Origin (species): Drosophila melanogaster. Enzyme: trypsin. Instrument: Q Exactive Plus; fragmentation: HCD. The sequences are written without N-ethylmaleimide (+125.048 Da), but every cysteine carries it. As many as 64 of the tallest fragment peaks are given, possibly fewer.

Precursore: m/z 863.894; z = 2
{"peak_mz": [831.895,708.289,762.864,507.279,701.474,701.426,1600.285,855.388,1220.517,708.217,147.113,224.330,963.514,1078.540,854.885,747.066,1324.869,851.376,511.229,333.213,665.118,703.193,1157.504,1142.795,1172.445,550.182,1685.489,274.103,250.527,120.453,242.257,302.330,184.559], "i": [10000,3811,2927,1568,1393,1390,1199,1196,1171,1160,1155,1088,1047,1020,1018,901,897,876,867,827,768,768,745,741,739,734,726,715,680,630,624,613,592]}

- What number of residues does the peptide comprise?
  Residue count: 16.

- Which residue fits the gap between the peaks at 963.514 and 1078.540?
  Delta = 115.026; match: aspartate (D) (residue mass 115.027).

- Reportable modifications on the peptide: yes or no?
  Yes. To report: oxidation on M4.

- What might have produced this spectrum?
  SDAM[+15.9949]EVDKNVDSSSVK (prob. 99%)

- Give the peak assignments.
  147.113 [y(1)]; 333.213 [y(3)]; 507.279 [y(5)]; 963.514 [y(9)]; 1078.540 [y(10)]; 762.864 [y(14)^2]; 274.103 [b(3)]; 550.182 [b(5)]; 1220.517 [b(11)]; 831.895 [p-CH4SO^2]; 854.885 [p-H2O^2]; 855.388 [p-NH3^2]